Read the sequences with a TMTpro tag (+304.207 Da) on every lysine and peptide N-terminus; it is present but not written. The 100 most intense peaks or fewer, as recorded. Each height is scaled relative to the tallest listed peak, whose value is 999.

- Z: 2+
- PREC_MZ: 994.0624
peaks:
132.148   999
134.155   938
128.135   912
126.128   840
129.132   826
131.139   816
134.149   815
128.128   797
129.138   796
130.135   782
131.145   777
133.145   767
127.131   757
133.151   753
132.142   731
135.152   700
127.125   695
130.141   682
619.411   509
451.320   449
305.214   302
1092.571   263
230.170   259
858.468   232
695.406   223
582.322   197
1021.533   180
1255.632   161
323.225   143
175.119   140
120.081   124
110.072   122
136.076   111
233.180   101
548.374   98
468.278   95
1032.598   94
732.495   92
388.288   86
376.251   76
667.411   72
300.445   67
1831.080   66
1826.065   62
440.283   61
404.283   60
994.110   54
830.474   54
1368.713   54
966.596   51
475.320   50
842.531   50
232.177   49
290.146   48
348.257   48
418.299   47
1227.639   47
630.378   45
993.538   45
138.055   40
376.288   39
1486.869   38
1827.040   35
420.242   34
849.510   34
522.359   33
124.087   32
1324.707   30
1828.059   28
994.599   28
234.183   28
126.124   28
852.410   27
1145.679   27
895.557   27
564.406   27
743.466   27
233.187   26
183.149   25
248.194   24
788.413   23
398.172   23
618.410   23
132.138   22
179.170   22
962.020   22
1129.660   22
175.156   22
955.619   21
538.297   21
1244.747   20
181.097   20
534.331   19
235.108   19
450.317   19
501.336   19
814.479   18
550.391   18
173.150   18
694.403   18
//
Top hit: YNLYYAYLPAK
Certainty: 99%
Modified residues: only the fixed ones
Formula: C85[13C]14H145N15[15N]4O23
Mass error: -0.5 ppm
Intensity explained: 87%
From protein: Mechanosensitive cation channel TMEM63B (TMEM63B, Q5T3F8)
Residues: 661-671
Ions assigned: tag reporter = 132.148, tag reporter = 134.155, tag reporter = 128.135, tag reporter = 126.128, tag reporter = 129.132, tag reporter = 131.139, tag reporter = 134.149, tag reporter = 128.128, tag reporter = 129.138, tag reporter = 130.135, tag reporter = 131.145, tag reporter = 133.145, tag reporter = 127.131, tag reporter = 133.151, tag reporter = 132.142, tag reporter = 135.152, tag reporter = 127.125, tag reporter = 130.141, y(3) = 619.411, y(1) = 451.320, tag ion = 305.214, b(6) = 1092.571, b(4) = 858.468, b(3) = 695.406, b(2) = 582.322, b(5) = 1021.533, b(7) = 1255.632, Imm-Y = 136.076, b(1) = 468.278, y(4) = 732.495, a(3) = 667.411, a(1) = 440.283, a(4) = 830.474, b(8) = 1368.713, y(6) = 966.596, a(7) = 1227.639, a(5) = 993.538, y(2) = 522.359, tag reporter = 126.124, y(5) = 895.557, internal YYA = 398.172, tag reporter = 132.138, y(7) = 1129.660, internal YA = 235.108

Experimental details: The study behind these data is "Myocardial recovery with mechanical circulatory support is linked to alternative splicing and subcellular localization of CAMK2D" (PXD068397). The sample material stems from Homo sapiens. Proteolysis was carried out with trypsin. Which instrument? Q Exactive HF-X. Note that fragments of known charge are reported as if singly charged.